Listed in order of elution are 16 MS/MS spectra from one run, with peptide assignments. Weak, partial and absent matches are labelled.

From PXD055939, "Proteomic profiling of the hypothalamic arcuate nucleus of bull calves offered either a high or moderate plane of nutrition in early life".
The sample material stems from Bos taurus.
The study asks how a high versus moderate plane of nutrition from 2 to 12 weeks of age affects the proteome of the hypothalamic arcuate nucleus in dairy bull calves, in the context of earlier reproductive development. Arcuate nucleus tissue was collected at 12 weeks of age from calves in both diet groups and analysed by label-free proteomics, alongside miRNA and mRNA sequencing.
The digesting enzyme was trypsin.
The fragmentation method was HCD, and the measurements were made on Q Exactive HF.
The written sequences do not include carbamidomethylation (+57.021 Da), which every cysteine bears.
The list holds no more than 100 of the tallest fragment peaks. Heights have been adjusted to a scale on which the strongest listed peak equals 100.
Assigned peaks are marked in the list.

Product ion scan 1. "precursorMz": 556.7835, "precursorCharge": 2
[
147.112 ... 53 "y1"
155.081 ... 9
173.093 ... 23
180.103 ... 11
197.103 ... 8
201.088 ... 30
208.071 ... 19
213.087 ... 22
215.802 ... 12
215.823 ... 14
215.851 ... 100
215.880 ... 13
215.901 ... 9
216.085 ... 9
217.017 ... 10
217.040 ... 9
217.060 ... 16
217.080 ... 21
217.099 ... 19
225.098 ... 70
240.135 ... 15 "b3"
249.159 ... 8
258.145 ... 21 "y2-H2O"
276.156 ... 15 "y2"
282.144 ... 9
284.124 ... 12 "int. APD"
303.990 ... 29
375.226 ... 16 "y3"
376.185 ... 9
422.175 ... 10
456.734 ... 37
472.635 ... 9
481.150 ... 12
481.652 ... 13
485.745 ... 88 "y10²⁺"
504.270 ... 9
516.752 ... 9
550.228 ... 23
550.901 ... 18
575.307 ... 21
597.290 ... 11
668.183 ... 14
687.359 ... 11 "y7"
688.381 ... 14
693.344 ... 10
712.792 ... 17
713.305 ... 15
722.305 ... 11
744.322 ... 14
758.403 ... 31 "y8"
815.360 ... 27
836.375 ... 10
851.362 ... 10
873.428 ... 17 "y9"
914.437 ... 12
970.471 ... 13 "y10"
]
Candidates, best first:
- AAPDAGASPVEK (99%)
Error: +1.3 ppm | Protein's organism: Bos taurus

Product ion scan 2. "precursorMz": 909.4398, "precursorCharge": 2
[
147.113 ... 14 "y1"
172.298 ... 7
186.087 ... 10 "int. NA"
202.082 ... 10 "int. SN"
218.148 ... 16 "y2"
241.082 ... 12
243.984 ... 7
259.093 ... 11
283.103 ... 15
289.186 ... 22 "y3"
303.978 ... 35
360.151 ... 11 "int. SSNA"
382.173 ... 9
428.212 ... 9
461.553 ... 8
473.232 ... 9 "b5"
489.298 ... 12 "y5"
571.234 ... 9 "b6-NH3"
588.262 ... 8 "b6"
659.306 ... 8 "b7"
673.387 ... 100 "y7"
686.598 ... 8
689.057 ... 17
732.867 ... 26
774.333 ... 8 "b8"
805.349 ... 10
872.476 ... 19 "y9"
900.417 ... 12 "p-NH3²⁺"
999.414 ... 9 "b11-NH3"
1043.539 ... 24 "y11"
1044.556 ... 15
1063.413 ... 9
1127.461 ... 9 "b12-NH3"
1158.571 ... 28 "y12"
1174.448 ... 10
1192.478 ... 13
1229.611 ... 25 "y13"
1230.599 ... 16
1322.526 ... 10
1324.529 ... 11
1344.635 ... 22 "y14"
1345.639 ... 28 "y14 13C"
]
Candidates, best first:
- LSSNADAN[+0.9840]GNAQPSSLAAK as its M+1 isotope (90%)
Protein's organism: Bos taurus

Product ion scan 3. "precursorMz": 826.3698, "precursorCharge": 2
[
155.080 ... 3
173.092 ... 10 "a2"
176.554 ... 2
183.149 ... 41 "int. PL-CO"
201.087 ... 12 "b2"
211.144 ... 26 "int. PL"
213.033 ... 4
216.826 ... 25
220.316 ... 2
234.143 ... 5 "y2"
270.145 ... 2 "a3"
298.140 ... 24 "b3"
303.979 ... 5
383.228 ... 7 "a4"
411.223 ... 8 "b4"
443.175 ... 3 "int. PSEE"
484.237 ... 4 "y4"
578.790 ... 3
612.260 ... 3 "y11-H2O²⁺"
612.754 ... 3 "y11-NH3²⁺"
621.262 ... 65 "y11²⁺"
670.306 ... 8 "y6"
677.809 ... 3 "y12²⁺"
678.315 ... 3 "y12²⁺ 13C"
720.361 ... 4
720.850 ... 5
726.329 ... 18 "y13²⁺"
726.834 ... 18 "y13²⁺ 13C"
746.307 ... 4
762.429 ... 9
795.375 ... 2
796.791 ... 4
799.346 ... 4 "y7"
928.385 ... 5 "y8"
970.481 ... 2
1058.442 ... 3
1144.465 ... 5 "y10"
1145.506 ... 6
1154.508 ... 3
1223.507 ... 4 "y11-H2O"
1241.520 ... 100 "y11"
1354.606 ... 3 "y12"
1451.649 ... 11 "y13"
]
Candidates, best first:
- AEPLPSEEEGESYSK (99%)
Error: -0.6 ppm | Protein's organism: Bos taurus

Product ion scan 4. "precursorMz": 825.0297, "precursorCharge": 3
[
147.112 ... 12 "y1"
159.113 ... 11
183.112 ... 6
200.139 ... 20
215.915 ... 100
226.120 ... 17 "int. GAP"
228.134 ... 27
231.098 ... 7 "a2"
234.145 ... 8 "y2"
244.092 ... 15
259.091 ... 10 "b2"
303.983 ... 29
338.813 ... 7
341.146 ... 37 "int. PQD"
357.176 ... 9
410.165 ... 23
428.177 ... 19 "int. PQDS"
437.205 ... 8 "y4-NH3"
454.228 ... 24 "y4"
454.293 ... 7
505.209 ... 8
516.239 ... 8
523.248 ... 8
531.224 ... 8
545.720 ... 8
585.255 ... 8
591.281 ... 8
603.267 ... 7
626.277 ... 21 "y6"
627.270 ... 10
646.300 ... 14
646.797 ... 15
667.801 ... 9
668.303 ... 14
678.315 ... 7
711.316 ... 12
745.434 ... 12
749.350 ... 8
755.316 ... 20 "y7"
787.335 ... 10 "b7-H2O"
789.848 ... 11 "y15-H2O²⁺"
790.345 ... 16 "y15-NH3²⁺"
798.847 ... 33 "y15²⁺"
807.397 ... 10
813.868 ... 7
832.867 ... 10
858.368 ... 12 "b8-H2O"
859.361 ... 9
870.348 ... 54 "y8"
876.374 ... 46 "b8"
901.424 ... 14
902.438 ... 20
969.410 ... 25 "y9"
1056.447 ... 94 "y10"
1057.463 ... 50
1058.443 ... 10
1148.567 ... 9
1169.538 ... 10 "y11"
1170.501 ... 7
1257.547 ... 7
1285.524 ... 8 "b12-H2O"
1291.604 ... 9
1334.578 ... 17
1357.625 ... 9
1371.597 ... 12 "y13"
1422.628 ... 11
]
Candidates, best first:
- EEITM[+15.9949]QGAPQDSISVDEGDGYSK as its M+1 isotope (99%)
Protein's organism: Bos taurus

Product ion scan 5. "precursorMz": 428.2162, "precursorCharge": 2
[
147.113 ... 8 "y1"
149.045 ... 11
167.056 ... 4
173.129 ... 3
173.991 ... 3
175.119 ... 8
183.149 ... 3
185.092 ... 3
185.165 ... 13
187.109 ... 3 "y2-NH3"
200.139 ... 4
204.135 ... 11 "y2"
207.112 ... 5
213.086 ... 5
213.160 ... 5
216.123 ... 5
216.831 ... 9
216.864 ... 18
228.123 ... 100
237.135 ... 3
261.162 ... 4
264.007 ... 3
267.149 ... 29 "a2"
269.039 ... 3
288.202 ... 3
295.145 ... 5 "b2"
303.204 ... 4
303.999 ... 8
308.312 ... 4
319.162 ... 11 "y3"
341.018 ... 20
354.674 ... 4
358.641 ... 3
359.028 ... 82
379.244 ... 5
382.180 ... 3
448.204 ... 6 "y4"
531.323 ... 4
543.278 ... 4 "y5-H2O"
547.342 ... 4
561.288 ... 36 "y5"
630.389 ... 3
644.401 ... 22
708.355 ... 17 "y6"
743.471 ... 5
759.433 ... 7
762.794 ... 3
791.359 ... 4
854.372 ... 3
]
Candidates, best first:
- FFLEDGK (99%)
Error: +0.5 ppm | Protein's organism: Bos taurus

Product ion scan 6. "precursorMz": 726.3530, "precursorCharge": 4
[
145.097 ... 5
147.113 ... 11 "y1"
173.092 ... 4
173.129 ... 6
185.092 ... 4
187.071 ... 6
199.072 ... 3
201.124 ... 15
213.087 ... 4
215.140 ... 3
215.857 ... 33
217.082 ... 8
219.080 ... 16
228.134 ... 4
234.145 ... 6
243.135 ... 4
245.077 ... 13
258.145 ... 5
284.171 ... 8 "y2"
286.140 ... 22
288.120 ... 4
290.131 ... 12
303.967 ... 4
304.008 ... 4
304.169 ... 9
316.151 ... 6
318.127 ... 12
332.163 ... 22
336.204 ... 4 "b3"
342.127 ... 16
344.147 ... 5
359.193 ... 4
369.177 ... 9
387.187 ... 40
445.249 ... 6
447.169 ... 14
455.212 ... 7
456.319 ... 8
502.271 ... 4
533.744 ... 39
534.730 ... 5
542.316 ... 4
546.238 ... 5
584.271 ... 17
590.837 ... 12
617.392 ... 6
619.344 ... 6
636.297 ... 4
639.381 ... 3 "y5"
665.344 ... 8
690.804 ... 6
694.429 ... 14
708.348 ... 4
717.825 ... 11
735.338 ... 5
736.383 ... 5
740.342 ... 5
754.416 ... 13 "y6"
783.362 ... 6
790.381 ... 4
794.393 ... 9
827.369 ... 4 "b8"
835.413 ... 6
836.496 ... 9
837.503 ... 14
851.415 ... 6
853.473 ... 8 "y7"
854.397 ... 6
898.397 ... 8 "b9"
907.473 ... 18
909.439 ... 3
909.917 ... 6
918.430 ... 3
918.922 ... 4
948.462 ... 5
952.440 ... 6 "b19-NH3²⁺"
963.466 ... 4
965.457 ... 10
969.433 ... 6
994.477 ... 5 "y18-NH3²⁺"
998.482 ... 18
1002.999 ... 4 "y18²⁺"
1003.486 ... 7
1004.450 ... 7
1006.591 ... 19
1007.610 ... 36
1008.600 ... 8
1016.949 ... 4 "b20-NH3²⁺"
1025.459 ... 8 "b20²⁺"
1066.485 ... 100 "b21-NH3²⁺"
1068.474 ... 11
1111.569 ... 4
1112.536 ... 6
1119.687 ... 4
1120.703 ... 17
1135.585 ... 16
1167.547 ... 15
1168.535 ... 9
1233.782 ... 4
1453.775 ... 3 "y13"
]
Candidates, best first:
- VVHAM[+15.9949]DGTAEN[+0.9840]GIHPLSSSEVDELIHK (70%)
- anything else (30%)

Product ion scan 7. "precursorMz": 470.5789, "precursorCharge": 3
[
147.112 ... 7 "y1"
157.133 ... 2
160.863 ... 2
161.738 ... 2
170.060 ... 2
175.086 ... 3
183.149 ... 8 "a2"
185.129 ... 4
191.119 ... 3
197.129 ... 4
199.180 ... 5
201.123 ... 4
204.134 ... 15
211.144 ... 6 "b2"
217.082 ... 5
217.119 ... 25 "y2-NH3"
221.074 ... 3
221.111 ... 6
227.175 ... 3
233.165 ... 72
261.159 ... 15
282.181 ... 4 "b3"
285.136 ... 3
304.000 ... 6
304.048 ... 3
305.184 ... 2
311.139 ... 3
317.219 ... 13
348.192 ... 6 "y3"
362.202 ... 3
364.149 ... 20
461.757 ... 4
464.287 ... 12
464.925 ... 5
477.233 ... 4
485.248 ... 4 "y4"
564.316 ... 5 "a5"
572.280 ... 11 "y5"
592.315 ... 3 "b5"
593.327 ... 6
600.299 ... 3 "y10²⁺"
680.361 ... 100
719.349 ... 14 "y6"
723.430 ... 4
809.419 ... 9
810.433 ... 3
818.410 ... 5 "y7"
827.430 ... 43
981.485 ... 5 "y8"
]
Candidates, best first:
- PLAFYVFSHNSK (99%)
Error: +0.7 ppm | Protein's organism: Bos taurus

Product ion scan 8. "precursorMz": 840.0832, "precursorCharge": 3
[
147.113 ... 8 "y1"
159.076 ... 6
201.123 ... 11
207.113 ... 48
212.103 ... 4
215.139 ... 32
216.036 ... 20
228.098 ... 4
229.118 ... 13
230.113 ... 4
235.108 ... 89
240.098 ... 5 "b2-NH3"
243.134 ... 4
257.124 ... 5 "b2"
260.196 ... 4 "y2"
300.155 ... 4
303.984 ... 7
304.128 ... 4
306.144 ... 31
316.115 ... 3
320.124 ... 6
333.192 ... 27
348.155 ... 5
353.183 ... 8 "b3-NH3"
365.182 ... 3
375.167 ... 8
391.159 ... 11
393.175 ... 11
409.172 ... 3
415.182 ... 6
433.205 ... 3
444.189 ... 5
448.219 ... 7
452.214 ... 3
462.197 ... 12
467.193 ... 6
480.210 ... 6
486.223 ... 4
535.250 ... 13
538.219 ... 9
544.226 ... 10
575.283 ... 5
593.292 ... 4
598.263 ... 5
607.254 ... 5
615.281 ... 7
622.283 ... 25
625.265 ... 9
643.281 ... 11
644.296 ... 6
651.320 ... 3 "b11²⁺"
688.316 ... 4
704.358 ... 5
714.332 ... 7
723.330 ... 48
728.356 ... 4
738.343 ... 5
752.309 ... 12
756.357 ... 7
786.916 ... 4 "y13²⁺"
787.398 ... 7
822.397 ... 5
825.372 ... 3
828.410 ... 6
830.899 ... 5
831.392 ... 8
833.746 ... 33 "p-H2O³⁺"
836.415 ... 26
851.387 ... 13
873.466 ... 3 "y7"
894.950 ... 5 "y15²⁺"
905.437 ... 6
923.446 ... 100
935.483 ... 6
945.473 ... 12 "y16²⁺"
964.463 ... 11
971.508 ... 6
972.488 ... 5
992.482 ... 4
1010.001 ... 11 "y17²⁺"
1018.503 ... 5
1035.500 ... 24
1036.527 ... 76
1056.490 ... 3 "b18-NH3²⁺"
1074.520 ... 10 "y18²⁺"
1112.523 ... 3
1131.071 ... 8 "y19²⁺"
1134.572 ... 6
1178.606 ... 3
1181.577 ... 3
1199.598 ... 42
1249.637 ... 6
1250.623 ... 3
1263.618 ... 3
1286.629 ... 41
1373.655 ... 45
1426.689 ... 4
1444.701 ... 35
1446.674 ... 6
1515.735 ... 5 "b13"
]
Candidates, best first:
- QQLEETSEIRSDVEQLDQEIK as its M+1 isotope (90%)
Protein's organism: Bos taurus

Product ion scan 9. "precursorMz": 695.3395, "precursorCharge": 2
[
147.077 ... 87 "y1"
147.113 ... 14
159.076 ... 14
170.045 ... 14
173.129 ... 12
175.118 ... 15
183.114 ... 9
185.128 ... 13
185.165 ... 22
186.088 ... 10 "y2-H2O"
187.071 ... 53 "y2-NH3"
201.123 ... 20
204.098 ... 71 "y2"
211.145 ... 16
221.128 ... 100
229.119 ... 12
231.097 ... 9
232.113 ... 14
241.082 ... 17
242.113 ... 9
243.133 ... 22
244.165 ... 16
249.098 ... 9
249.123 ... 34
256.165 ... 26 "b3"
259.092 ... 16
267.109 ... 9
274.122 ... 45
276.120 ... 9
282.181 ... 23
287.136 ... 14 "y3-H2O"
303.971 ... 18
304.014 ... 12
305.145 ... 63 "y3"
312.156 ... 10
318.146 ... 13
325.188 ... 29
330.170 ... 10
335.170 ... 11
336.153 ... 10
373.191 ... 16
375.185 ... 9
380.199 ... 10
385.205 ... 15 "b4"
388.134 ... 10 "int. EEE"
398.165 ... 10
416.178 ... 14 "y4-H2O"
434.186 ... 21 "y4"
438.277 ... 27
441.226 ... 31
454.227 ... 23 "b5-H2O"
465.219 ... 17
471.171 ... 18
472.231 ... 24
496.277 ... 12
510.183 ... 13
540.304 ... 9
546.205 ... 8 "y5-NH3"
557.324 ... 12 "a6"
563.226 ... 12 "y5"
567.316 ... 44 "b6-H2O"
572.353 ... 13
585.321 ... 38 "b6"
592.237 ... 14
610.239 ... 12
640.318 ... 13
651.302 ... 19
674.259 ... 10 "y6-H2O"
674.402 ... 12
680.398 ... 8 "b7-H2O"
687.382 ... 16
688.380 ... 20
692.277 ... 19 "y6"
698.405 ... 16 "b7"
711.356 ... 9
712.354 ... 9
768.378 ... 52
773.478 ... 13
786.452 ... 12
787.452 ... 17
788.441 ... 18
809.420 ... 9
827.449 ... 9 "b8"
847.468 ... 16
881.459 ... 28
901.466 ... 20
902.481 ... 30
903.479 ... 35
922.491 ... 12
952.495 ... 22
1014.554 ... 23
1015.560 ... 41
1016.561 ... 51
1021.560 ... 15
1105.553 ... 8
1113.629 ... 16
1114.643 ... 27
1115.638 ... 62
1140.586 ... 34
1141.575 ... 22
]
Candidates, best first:
- AALESLIEEETGQ (99%)
Error: -1.9 ppm | Protein's organism: Bos taurus

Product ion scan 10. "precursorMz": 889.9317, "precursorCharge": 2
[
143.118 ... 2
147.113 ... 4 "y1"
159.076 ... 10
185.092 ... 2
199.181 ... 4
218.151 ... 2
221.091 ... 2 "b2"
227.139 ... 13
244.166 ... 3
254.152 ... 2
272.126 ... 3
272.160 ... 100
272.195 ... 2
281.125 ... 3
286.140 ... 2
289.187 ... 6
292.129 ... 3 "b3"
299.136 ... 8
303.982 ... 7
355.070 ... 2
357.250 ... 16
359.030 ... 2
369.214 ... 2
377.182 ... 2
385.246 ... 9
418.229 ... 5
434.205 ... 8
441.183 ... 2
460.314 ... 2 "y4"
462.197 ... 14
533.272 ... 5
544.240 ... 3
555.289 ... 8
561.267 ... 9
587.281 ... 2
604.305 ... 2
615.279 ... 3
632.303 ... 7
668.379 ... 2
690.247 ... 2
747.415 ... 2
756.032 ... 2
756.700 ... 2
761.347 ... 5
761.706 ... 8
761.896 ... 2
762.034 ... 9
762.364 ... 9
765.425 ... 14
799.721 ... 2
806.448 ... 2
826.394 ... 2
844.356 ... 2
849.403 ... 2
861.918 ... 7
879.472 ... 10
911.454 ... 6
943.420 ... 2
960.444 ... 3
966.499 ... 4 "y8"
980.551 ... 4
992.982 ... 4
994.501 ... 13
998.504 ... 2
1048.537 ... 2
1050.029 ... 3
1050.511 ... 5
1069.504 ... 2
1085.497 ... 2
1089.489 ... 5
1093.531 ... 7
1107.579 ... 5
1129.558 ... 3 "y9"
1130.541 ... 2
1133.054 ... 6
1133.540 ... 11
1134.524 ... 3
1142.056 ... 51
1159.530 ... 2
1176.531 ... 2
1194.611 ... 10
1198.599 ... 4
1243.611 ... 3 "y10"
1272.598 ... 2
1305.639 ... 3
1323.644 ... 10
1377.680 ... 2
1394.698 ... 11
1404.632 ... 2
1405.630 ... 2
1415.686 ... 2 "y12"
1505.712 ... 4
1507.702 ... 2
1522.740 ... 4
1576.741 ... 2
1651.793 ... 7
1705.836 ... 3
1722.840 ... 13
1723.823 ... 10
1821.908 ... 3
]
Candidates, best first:
- YGAATANYM[+15.9949]EVMSLLK as its M+1 isotope (40%)
- YGAATANYMEVM[+15.9949]SLLK as its M+1 isotope (25%)
- anything else (35%)
The doubt is over which residue is modified.

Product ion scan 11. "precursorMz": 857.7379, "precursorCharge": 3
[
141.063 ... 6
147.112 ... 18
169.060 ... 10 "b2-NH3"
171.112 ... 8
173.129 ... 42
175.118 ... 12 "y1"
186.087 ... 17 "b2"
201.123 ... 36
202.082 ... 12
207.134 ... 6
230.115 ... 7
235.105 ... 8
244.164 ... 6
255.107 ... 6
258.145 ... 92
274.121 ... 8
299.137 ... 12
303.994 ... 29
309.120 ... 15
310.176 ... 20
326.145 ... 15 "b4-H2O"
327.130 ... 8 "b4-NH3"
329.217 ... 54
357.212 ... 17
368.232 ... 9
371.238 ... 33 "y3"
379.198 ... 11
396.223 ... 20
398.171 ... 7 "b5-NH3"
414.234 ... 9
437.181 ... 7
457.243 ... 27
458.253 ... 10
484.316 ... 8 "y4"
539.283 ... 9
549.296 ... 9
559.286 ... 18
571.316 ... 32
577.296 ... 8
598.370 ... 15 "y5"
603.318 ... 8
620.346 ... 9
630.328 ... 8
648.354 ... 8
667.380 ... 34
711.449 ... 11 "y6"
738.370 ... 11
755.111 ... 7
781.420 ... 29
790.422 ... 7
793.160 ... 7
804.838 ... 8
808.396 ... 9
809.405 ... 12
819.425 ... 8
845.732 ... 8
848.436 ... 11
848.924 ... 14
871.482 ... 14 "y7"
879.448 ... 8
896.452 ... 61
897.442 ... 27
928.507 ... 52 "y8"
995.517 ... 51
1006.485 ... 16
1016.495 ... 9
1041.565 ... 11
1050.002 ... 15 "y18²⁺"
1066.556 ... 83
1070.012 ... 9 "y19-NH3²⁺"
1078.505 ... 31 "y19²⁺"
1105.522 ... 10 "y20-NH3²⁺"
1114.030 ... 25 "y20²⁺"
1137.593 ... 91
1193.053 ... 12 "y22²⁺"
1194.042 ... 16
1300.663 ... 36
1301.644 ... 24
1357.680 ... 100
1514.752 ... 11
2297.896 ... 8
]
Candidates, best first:
- ANGTAGPTEDHTDDFLGCLNIPVR as its M+1 isotope (90%)
Protein's organism: Bos taurus

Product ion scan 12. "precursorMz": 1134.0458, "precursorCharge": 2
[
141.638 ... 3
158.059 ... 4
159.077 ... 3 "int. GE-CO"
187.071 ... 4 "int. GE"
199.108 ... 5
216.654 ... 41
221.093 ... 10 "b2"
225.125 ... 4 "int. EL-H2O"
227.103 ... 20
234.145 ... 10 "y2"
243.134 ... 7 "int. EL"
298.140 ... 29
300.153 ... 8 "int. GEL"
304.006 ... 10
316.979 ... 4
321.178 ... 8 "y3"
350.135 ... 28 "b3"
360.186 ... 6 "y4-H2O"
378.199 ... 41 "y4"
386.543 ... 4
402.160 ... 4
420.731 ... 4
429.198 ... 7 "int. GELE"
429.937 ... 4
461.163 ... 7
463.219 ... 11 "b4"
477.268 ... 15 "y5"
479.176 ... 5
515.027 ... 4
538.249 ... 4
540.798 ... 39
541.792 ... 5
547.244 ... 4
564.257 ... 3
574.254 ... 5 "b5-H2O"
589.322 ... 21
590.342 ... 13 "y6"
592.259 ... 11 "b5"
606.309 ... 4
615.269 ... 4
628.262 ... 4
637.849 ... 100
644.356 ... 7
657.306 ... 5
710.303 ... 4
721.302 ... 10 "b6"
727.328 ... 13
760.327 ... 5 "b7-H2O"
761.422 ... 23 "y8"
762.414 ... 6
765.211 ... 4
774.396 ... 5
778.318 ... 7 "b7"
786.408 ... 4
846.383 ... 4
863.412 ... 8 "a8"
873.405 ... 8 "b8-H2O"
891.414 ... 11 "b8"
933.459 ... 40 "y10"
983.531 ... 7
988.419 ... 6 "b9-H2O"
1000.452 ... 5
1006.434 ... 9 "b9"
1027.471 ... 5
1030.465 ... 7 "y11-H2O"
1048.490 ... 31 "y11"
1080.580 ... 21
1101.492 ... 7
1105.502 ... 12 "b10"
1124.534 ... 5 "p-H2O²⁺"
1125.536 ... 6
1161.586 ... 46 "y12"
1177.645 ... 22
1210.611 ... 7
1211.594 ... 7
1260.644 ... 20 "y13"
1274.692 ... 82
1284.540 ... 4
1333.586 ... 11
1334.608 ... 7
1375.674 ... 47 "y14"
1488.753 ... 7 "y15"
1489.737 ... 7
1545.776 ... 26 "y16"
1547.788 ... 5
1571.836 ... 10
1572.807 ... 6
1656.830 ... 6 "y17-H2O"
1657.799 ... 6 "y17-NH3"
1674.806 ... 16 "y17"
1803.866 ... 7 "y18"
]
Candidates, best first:
- YGELEEGIDVLDGDGNLVGSSK as its M+1 isotope (99%)
Protein's organism: Bos taurus

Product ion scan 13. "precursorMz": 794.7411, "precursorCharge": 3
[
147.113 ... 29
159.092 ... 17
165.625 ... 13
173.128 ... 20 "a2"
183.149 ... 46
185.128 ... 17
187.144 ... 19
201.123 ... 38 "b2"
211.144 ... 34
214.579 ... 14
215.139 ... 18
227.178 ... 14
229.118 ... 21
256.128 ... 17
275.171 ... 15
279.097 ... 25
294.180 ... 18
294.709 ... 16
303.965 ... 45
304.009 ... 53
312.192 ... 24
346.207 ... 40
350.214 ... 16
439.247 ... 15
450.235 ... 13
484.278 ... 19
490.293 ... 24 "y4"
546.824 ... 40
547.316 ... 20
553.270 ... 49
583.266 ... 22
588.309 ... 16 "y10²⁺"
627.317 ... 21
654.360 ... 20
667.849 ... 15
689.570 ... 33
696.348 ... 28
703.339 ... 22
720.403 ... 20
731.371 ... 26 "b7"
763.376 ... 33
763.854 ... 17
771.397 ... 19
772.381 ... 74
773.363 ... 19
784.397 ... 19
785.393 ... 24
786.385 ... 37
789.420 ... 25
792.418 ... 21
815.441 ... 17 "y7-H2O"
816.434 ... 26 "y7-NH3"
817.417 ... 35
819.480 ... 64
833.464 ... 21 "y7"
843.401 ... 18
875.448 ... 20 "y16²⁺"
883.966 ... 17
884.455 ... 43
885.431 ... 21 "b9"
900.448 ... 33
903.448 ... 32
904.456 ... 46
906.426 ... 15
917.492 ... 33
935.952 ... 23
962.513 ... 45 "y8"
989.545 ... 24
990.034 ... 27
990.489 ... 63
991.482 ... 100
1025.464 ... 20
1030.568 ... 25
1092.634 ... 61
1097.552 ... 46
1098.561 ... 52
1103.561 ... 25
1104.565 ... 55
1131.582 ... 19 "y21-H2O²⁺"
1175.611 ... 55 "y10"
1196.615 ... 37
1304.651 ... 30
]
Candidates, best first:
- TVM[+15.9949]VANVGPASYNVEETLTTLR as its M+1 isotope (85%)
- anything else (15%)
Protein's organism: Bos taurus

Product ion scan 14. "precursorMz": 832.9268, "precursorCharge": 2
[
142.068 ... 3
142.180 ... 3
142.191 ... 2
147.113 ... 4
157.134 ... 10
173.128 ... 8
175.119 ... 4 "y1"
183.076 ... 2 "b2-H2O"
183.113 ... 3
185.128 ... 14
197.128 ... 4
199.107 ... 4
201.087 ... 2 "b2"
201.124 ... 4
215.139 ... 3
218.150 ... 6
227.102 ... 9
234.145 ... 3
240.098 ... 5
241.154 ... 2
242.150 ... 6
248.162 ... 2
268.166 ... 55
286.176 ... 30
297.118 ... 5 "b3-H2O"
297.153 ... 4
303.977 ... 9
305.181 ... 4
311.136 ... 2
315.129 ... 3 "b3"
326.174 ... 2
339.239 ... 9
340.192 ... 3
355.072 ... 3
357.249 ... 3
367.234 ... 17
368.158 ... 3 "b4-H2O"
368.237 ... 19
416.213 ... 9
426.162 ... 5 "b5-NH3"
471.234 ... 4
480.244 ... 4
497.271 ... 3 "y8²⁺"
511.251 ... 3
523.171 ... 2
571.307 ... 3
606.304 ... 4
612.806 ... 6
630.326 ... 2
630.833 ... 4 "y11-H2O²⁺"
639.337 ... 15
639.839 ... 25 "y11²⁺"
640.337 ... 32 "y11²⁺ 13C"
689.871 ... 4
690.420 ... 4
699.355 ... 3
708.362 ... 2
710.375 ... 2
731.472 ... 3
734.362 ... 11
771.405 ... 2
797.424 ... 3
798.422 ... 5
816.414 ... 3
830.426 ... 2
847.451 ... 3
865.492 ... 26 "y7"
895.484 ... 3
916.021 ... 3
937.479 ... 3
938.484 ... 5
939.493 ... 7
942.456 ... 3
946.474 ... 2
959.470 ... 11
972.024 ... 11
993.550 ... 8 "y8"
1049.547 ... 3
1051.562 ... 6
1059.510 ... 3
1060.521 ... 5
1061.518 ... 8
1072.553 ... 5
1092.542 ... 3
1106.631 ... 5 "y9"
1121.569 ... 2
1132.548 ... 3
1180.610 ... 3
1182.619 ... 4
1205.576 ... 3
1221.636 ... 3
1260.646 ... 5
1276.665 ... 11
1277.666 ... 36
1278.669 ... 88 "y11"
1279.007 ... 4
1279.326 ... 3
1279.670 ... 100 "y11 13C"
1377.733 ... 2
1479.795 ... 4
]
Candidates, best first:
- EANAGDLQPLYAFVR as its M+1 isotope (98%)
Protein's organism: Bos taurus

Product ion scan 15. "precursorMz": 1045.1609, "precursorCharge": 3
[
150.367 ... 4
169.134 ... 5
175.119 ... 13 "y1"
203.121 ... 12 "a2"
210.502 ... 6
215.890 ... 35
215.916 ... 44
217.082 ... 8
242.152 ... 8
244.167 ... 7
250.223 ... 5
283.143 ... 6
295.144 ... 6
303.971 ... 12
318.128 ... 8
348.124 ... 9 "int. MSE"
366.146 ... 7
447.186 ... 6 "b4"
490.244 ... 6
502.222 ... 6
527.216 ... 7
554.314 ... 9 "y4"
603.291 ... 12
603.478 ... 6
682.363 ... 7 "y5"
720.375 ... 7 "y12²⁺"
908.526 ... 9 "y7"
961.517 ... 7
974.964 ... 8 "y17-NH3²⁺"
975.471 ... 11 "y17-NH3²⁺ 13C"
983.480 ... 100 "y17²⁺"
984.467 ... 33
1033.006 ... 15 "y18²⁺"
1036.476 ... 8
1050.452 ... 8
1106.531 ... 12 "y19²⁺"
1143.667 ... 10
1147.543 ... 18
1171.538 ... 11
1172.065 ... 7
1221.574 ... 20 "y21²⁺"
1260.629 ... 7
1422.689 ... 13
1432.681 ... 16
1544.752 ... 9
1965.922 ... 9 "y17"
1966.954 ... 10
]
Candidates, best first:
- VMSEMLTEM[+15.9949]VPGQEDSSDLELLQELHR as its M+1 isotope (90%)
Protein's organism: Bos taurus

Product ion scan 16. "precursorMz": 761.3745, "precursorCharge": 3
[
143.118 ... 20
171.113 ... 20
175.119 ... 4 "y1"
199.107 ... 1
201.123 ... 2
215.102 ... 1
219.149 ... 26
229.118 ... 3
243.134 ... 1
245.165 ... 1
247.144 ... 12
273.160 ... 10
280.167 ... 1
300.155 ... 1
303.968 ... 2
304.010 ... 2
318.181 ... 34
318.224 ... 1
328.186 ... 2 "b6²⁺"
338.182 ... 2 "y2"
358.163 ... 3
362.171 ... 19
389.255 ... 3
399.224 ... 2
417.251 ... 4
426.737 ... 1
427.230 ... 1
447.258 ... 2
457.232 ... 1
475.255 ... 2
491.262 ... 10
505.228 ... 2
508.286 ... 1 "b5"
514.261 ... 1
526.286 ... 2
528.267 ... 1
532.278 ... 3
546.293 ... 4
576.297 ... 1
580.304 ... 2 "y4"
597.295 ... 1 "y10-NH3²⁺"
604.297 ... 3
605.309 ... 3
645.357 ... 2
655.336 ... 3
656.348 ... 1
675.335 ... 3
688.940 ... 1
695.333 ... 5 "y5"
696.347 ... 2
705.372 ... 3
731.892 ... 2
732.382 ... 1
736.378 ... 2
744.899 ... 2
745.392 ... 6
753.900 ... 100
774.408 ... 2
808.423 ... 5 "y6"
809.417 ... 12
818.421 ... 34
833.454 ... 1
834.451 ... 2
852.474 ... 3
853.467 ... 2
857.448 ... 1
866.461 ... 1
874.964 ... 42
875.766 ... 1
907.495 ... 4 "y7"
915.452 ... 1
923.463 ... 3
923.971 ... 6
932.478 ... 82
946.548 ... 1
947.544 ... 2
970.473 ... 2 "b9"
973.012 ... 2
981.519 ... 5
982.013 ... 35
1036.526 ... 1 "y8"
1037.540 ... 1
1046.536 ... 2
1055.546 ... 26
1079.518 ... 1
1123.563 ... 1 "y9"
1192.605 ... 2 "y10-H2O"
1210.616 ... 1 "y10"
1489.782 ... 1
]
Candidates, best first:
- SVAHLFADETSSEVLDELYR as its M+1 isotope (90%)
Protein's organism: Bos taurus